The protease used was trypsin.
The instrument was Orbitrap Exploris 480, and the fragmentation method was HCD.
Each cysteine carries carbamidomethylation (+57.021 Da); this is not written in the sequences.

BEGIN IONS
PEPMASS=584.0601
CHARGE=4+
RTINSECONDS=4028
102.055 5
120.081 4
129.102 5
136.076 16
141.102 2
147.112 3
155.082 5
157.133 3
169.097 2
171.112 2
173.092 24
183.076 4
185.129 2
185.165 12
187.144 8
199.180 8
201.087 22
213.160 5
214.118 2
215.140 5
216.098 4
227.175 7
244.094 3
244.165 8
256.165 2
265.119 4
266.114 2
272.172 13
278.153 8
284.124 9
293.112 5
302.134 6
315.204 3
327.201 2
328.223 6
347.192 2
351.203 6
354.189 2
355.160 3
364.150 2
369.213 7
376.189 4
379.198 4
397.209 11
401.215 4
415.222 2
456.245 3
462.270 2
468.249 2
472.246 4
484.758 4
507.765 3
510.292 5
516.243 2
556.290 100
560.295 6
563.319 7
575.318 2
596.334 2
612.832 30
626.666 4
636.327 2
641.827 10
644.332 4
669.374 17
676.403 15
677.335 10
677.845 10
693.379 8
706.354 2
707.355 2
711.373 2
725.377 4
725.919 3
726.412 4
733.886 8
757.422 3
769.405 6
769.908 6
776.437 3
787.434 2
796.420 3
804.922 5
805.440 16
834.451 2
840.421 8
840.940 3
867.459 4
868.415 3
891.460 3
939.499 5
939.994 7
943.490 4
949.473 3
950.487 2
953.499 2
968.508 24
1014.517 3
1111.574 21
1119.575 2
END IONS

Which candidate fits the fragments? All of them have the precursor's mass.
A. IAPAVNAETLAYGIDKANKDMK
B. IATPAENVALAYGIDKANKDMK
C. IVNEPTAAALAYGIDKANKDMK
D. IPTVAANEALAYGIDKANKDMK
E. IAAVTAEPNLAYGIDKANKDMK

C fits best. Ion matches (b and y): 12 for A, 14 for B, 19 for C, 14 for D and 13 for E.

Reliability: confident
What each peak is: 805.44: b16-H2O²⁺, 136.08: imm(Y), 185.17: a2, 641.83: y11²⁺, 733.89: y13²⁺, 278.15: y2, 939.99: y18²⁺ isotope, 769.91: y14²⁺ isotope, 769.41: y14²⁺, 560.30: y10²⁺, 102.06: imm(E), 939.50: y18²⁺, 213.16: b2, 129.10: y1-H2O, 804.92: y15²⁺, 725.38: b7, 626.67: y18³⁺, 867.46: b9, 147.11: y1, 796.42: b8, 949.47: y8, 456.25: b4, 1119.58: y10, 706.35: y6, 834.45: y7, 256.17: int(AAL), 214.12: int(AAA), 327.20: b3
Likely interfering peptide: EATILIPAGEIKDEPR/3 at m/z 584.66, with 201.09: b2, 272.17: y2, 302.13: b3, 401.22: y3, 415.22: b4, 516.24: y4, 644.33: y5, 757.42: y6, 943.49: y8, 1014.52: y9, 1111.57: y10